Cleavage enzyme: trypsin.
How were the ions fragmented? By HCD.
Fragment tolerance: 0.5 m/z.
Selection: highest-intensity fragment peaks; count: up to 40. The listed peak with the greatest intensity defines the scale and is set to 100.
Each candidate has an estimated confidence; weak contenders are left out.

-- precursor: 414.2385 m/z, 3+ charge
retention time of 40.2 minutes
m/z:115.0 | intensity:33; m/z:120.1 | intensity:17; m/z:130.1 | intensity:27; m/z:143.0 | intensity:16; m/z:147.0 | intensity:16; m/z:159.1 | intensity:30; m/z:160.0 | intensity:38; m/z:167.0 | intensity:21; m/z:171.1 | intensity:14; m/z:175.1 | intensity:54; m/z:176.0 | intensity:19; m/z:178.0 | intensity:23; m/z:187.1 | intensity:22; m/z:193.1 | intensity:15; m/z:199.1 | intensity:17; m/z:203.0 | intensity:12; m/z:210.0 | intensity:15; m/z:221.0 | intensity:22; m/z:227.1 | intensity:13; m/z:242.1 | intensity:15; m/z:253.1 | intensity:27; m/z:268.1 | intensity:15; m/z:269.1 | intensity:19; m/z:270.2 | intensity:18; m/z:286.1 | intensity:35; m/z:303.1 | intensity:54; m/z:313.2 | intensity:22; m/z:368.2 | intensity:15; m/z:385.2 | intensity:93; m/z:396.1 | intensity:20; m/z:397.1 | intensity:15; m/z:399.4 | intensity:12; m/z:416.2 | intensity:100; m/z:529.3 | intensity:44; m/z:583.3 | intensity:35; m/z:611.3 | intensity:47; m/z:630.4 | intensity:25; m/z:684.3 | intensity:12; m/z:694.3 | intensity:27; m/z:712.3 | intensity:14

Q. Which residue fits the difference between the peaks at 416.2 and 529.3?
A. Measured gap 113.1 versus residue mass 113.1: a match to leucine or isoleucine (L/I).

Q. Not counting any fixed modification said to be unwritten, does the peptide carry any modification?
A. No reportable modification.

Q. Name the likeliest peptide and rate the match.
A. LRDPETLIQR
Estimated confidence: 99%

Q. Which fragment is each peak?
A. 175.1 y1, 193.1 b3^2, 242.1 a2 or b4^2, 286.1 y2-NH3, 303.1 y2, 368.2 b3-NH3, 385.2 b3, 416.2 y3, 529.3 y4, 611.3 b5, 630.4 y5, 694.3 b6-H2O, 712.3 b6

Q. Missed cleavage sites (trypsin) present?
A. The count is 1, after R2.

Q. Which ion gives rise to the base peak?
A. Assignment for m/z 416.2: y3, i.e. the last 3 residues (IQR), charge 1+.